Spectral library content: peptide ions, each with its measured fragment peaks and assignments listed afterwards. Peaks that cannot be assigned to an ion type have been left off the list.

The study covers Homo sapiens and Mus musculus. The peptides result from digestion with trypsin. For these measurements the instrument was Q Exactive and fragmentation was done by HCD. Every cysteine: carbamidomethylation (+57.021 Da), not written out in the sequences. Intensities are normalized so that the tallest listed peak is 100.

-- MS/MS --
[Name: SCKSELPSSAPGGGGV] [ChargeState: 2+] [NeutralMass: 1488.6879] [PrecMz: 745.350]
MZ | Int. | Annotation
118.087 | 3 | y1+
155.082 | 3 | internal PG
175.108 | 4 | y2+
185.093 | 1 | internal PS
212.102 | 5 | internal PGG
217.082 | 1 | internal SE
248.070 | 6 | b2+
269.124 | 4 | internal PGGG
271.140 | 1 | y4-H2O+
289.153 | 1 | y4+
326.146 | 8 | internal PGGGG
330.164 | 1 | internal SEL
343.160 | 3 | internal PSSA
346.173 | 3 | y5+
376.165 | 1 | b3+
443.225 | 100 | y6+
458.259 | 6 | internal KSEL
514.263 | 10 | y7+
574.225 | 1 | b5-H2O+
592.241 | 4 | b5+
677.330 | 5 | a6+
687.316 | 4 | b6-H2O+
705.322 | 17 | b6+
785.379 | 22 | y10+
889.410 | 1 | b8+
976.442 | 3 | b9+
1019.477 | 3 | a10+
1029.460 | 5 | b10-H2O+
1047.478 | 15 | b10+
1201.545 | 1 | b12+
P(correct): 99%

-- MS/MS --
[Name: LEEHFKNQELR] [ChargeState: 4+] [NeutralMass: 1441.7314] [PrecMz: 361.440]
MZ | Int. | Annotation
101.071 | 9 | Q immonium
102.055 | 27 | E immonium
110.072 | 58 | H immonium
112.087 | 13 | R-NH3 immonium
120.081 | 58 | F immonium
158.092 | 14 | y1-NH3+
175.119 | 100 | y1+
215.139 | 11 | a2+
270.192 | 7 | y2-H2O+
288.203 | 71 | y2+
330.173 | 36 | y5++
357.862 | 25 | y8+++
394.218 | 8 | y6++
399.235 | 9 | y3-H2O+
417.247 | 22 | y3+
467.759 | 15 | y7++
528.279 | 19 | y4-NH3+
536.288 | 19 | y8++
545.307 | 22 | y4+
600.802 | 6 | y9++
642.322 | 6 | y5-NH3+
659.348 | 22 | y5+
P(correct): 99%

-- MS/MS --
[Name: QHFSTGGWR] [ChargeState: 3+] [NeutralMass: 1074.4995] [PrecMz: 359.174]
MZ | Int. | Annotation
84.045 | 100 | Q-NH3 immonium
101.071 | 24 | a1+
110.072 | 38 | H immonium
112.087 | 10 | R-NH3 immonium
120.081 | 62 | F immonium
158.092 | 18 | y1-NH3+
159.092 | 14 | W immonium
172.590 | 11 | y2-NH3++
175.119 | 83 | y1+
209.613 | 5 | y3++
248.114 | 28 | b2-H2O+
249.098 | 50 | b2-NH3+
266.125 | 12 | b2+
361.198 | 26 | y2+
396.166 | 10 | b3-NH3+
418.221 | 29 | y3+
458.214 | 5 | y4-NH3+
475.241 | 66 | y4+
483.201 | 5 | b4-NH3+
576.294 | 5 | y5+
P(correct): 99%

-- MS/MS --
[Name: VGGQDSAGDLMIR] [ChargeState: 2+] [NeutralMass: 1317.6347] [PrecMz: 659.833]
MZ | Int. | Annotation
101.072 | 34 | Q immonium
104.053 | 9 | M immonium
112.087 | 8 | R-NH3 immonium
129.103 | 100 | a2+
157.097 | 21 | b2+
158.092 | 5 | y1-NH3+
175.119 | 50 | y1+
214.119 | 5 | b3+
216.099 | 5 | internal SAG
243.109 | 9 | internal GGQ
288.203 | 14 | y2+
532.333 | 15 | y4+
647.346 | 10 | y5+
704.380 | 44 | y6+
775.422 | 21 | y7+
862.442 | 23 | y8+
977.470 | 26 | y9+
1219.568 | 9 | y12+
P(correct): 90%